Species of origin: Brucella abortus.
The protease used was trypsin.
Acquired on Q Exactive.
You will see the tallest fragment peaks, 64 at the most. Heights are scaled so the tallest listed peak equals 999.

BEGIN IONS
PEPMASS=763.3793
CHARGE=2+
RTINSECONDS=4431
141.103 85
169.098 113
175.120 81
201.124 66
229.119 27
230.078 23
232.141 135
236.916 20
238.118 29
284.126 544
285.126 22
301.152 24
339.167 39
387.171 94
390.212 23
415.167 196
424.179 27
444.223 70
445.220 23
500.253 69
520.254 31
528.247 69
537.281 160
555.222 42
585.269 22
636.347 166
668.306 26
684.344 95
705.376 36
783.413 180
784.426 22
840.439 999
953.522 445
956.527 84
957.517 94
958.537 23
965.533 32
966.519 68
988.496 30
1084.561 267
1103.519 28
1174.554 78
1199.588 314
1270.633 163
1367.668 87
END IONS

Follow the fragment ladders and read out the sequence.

Precursor neutral mass is 1524.744 Da (m/z 763.3793, charge state 2+).

y ions read from the C-terminal end; the starting point is water plus a proton (19.018):
y1 175.120: +156.102 = R
y3 390.212: +215.092 = a mass that would fit N + T, or Q + S
y4 537.281: +147.069 = F
y5 636.347: +99.066 = V
y6 783.413: +147.066 = F
y7 840.439: +57.026 = G
y8 953.522: +113.083 = L/I
y9 1084.561: +131.039 = M
y10 1199.588: +115.027 = D
y11 1270.633: +71.045 = A
y12 1367.668: +97.035 = P
Subtract the last y ion from the whole peptide (MH+): 158.08 = a mass that would fit A + S, or G + T

These steps get as far as [158.08 Da]PADMLGFVF[215.092 Da]R, leaving the gaps open. Read L as L or I.

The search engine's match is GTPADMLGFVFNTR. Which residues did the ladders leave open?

The gap of 158.08 is GT, calculated 158.069.
The gap of 215.092 is NT, calculated 215.091.
The peptide's calculated mass is 1524.739 Da.

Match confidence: 0.99
Fragment assignments: 141.103 PA-CO internal, 169.098 PA internal, 175.120 y1, 238.118 b3-H2O, 284.126 PAD internal, 390.212 y3, 415.167 PADM internal, 424.179 b5-H2O, 520.254 y4-NH3, 528.247 PADML internal, 537.281 y4, 555.222 b6-H2O, 585.269 PADMLG internal, 636.347 y5, 668.306 b7-H2O, 684.344 y12 2+, 783.413 y6, 840.439 y7, 953.522 y8, 1084.561 y9, 1199.588 y10, 1270.633 y11, 1367.668 y12